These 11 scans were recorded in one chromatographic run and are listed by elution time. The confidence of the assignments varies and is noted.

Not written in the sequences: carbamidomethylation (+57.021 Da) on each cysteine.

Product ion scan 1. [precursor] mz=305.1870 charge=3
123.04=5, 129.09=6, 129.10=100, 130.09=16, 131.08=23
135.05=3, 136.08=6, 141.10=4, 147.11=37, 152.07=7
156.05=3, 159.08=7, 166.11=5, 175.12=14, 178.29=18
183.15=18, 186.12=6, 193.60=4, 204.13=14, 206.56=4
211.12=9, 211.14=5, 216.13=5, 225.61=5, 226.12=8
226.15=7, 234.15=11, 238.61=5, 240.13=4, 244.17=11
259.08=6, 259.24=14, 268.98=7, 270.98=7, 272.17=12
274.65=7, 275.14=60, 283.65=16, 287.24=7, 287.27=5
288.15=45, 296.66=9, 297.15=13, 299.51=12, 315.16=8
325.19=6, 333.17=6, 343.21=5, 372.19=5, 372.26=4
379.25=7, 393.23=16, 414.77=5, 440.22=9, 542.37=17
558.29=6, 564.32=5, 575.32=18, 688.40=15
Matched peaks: 129.10 y1-18; 147.11 y1; 575.32 y5; 130.09 y1-17; 393.23 y7^2; 688.40 y6; 204.13 y2; 299.51 prec-17^3; 315.16 y3-18; 226.15 b2; 186.12 y2-18; 333.17 y3; 558.29 y5-17
Plausible peptides:
1. KPLNKEGK 95%
Modifications: none
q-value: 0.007
Taxon: Mus musculus

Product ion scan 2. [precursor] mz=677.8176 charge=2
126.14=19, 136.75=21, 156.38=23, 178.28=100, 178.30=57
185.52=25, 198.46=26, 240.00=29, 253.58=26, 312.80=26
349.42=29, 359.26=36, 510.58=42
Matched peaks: 359.26 y3
Plausible peptides:
1. LSCSNDDFGVLK 30%

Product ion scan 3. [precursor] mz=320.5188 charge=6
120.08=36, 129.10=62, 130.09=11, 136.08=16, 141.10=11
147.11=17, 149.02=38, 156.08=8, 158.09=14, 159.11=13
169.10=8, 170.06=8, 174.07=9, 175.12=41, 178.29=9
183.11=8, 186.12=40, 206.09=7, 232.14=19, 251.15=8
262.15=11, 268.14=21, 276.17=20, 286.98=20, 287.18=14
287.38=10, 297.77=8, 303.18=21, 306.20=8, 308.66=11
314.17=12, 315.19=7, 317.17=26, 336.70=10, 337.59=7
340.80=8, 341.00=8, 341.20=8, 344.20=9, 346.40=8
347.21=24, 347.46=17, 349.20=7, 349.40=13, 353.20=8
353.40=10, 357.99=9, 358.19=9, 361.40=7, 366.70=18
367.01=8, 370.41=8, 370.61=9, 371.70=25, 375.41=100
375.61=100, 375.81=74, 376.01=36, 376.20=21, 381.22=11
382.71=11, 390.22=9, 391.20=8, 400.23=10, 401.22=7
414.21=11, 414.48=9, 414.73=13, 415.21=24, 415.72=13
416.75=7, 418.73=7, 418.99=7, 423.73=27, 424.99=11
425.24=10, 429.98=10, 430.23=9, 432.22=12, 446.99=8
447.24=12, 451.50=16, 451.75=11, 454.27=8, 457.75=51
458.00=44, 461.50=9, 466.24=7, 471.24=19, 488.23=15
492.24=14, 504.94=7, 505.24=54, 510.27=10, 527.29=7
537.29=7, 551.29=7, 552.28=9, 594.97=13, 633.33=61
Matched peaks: nothing assigned
Plausible peptides: unidentified

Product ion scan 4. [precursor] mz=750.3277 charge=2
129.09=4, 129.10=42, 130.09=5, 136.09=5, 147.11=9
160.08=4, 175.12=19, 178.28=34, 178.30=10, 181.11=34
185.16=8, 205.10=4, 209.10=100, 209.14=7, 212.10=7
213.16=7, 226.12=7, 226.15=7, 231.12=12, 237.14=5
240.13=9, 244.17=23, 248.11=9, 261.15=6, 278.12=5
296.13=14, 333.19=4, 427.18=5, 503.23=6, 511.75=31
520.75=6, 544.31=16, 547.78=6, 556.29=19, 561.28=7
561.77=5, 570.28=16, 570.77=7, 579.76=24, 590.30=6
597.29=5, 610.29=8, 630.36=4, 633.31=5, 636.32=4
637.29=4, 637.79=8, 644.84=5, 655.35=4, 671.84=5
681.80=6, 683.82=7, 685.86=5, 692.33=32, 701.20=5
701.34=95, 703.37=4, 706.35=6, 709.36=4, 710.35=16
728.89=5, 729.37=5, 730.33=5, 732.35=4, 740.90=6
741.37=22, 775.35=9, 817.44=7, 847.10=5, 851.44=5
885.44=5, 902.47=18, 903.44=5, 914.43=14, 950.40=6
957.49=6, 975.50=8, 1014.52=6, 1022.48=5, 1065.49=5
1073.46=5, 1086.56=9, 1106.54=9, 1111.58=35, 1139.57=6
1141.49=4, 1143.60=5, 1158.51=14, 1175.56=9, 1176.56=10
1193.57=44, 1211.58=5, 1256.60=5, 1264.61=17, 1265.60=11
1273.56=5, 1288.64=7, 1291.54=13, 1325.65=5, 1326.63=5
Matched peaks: 209.10 b2; 129.10 y1-18; 181.11 a2; 1291.54 y10; 147.11 y1; 681.80 y11^2; 1273.56 y10-18; 130.09 y1-17
Plausible peptides:
1. HAFCEGDKTCFK 30%

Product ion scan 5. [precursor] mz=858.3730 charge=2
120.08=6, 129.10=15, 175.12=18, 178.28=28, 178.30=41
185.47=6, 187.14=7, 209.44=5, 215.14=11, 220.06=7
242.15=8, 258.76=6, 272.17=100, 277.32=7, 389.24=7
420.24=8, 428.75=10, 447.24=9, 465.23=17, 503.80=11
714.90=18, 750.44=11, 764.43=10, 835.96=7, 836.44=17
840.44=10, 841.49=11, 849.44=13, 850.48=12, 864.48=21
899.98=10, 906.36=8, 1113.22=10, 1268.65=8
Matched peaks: nothing assigned
Plausible peptides: unknown

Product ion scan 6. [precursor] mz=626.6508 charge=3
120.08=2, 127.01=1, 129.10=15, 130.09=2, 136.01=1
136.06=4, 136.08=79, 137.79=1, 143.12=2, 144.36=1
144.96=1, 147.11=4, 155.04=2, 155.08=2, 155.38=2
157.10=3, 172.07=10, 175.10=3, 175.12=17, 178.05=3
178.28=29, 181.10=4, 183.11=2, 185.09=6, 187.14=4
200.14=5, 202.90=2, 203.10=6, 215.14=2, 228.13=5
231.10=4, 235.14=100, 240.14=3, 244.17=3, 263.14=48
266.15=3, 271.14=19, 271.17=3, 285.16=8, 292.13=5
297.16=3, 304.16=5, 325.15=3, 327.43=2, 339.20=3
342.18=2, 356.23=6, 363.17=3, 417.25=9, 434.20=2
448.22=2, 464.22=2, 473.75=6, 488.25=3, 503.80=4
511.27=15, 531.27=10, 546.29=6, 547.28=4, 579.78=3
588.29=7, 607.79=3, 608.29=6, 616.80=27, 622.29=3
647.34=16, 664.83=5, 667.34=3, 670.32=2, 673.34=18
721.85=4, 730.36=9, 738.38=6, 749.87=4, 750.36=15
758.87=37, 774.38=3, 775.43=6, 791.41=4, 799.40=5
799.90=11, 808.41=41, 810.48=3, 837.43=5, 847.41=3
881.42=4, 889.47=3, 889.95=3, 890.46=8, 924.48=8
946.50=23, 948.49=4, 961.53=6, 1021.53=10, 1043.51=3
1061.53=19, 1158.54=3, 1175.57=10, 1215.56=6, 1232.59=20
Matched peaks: nothing assigned
Plausible peptides: no reliable match

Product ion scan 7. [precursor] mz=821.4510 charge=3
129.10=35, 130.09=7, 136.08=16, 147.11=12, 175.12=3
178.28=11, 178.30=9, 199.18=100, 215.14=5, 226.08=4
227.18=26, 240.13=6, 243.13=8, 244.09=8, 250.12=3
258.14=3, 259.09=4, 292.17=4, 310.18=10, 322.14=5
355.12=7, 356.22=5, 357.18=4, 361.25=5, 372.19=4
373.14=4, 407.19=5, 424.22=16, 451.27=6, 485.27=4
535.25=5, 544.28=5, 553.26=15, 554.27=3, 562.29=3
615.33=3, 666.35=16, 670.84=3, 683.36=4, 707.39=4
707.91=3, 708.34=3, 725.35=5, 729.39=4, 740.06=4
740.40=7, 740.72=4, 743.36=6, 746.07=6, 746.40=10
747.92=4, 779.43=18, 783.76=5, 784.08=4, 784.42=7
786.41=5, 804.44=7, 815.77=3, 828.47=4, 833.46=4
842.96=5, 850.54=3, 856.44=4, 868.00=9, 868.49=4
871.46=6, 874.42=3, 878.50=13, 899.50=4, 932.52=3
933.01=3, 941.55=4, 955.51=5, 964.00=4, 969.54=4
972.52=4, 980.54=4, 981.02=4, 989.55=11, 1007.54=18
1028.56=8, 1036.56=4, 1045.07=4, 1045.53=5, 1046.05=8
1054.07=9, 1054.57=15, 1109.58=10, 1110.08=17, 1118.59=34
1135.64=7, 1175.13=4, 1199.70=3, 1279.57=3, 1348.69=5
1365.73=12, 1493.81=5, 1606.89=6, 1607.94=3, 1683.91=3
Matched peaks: nothing assigned
Plausible peptides: no peptide assigned

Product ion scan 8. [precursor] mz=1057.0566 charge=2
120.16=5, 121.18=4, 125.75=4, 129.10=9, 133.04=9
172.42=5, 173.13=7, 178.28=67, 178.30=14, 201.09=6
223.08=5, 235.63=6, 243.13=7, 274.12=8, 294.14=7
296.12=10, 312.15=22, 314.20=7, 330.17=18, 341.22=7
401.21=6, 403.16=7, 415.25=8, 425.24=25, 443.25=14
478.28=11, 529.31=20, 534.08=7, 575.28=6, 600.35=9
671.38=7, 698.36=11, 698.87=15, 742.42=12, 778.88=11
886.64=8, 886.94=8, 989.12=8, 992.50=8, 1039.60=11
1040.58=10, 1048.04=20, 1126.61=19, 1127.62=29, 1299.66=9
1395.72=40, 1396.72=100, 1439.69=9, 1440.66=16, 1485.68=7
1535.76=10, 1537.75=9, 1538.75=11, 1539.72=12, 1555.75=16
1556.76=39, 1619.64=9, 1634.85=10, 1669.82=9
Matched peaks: nothing assigned
Plausible peptides: no confident match
A peptide near this m/z would explain some peaks: ELSLLCPGDSPTVAAAPERK, 2+, precursor 1056.05. Ions: 243.13 b2; 330.17 b3; 443.25 b4; 529.31 y4; 600.35 y5; 671.38 y6; 742.42 y7; 1039.60 y10; 1395.72 y14; 1555.75 y15

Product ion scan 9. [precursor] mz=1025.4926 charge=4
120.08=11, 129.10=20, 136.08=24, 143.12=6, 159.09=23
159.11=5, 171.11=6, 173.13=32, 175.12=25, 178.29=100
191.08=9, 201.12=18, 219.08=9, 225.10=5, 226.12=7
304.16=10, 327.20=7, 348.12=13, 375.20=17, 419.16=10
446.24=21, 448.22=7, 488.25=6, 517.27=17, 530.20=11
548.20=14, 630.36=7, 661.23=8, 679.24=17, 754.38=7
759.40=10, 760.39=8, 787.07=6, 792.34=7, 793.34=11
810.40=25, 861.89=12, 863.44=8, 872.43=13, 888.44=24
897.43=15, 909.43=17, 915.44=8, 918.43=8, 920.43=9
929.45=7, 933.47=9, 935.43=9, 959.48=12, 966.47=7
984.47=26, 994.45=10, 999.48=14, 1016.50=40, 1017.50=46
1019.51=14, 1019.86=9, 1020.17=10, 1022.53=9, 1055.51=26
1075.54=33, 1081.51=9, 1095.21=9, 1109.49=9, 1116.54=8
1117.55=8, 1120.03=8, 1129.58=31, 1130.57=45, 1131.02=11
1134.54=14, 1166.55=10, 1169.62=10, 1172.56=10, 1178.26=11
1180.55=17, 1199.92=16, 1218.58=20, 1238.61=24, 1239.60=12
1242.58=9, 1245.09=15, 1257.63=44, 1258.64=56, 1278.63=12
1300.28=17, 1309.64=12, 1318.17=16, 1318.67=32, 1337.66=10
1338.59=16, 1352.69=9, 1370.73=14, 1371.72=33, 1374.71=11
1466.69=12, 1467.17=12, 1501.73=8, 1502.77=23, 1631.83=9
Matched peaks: 984.47 y9; 1055.51 y10; 810.40 y7; 175.12 y1; 136.08 imm(Y); 159.09 imm(W); 909.43 b7; 1180.55 b19^2; 897.43 y8; 1134.54 b9; 861.89 y16-17^2; 120.08 imm(F); 1117.55 b9-18+i; 1116.54 b9-18; 918.43 y24^3; 966.47 y9-18; 448.22 b4
Plausible peptides:
1. KGFDFQWPQPDKPMFFYVTQGQEEIASSGTSYLNR 90%
Modifications: none
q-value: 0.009
Taxon: Mus musculus

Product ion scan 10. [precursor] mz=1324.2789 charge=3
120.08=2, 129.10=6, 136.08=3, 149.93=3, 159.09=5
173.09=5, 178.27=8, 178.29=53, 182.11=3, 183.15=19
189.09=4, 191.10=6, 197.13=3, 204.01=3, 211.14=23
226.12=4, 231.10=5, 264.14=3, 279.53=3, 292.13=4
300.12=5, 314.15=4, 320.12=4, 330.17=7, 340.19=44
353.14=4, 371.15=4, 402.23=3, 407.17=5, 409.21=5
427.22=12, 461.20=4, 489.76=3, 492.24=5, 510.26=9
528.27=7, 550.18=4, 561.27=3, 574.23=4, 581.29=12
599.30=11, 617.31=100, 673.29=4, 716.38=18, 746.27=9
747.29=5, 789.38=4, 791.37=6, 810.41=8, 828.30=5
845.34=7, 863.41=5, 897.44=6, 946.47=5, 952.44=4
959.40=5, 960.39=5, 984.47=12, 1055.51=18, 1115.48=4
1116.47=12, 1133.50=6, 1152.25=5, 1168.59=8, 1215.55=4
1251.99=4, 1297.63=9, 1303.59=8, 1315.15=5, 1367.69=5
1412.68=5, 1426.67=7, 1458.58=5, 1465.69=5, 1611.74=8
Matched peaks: 1055.51 y10; 984.47 y9; 1297.63 y12; 1168.59 y11; 810.41 y7; 1611.74 y15; 1426.67 y13; 897.44 y8; 159.09 imm(W); 320.12 b3; 292.13 a3; 136.08 imm(Y); 120.08 imm(F)
Plausible peptides:
1. GFDFQWPQPDKPMFFYVTQGQEEIASSGTSYLNR 90%
Modifications: none
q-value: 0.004
Taxon: Mus musculus

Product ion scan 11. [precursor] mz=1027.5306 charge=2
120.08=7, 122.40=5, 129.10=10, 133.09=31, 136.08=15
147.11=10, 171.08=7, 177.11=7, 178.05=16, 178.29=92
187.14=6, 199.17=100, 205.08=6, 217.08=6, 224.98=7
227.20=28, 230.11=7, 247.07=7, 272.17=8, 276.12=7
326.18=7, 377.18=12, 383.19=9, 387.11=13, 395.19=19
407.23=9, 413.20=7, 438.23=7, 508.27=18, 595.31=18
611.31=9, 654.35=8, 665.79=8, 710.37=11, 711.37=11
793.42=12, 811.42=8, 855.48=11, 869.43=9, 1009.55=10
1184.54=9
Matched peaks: nothing assigned
Plausible peptides: unknown

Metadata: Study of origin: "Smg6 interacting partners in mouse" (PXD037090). Sample: Mus musculus. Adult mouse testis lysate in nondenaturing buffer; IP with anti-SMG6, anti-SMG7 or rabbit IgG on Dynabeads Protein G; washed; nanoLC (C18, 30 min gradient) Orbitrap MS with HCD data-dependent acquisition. Recorded for this sample: material: chromatoid body from testis; genotype: Smg6 germ-cell conditional knockout (Ngn3-Cre); extract: DDX4 immunoprecipitation (chromatoid body isolation). The enzyme used for digestion was trypsin. Instrument = LTQ Orbitrap Elite; fragmentation = HCD.